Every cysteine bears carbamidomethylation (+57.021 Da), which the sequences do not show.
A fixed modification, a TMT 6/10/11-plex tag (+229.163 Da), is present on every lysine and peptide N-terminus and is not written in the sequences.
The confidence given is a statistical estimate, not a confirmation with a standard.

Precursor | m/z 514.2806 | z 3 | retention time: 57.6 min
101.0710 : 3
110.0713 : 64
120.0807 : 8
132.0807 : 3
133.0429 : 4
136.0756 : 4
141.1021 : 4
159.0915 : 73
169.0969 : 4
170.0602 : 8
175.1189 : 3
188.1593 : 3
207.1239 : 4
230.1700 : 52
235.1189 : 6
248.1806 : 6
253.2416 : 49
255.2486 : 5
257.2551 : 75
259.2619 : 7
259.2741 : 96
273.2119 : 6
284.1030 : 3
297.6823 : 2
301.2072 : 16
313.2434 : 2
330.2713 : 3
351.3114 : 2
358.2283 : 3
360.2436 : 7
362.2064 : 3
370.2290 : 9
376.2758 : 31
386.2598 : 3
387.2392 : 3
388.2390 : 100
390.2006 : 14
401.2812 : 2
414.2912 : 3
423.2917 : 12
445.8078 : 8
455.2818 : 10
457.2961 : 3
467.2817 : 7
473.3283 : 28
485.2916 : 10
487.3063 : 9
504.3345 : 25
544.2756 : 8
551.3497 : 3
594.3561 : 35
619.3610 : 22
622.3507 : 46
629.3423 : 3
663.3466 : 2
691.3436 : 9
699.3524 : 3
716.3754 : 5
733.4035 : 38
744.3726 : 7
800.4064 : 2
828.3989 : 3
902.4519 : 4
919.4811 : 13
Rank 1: ASPHWNDQK
Certainty: 0.99
Calculated mass: 1539.8200 Da | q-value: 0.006 | Protein match: Golgi apparatus protein 1 (MGAL_10B091160, A0A8B6HJY5) | Residues: 579-587 | Cleavage: one end was not made by the enzyme
Peaks accounted for: {"y(1)": 376.2758, "y(2)": 504.3345, "y(3)": 619.3610, "y(4)": 733.4035, "y(5)": 919.4811, "b(1)": 301.2072, "b(2)": 388.2390, "b(3)": 485.2916, "b(4)": 622.3507, "y(2)-NH3": 487.3063, "y(4)-NH3": 716.3754, "y(5)-NH3": 902.4519, "b(2)-H2O": 370.2290, "b(3)-H2O": 467.2817, "a(1)": 273.2119, "a(2)": 360.2436, "a(3)": 457.2961, "a(4)": 594.3561, "internal PH-CO": 207.1239, "internal PH": 235.1189, "imm Q": 101.0710, "imm H": 110.0713, "imm W": 159.0915, "cleaved tag": 230.1700}

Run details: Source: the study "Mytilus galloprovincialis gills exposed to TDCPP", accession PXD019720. Taxon: Mytilus galloprovincialis. Sample conditions: run type: fraction series; material: gills; mixed conditions: control, solvent control (acetone) and TDCPP 10 µg/L at 7 and 28 days; extract: high pH reversed-phase peptide fraction; fraction: fraction 7. The protease here was trypsin. Analysis was carried out on LTQ Orbitrap Elite.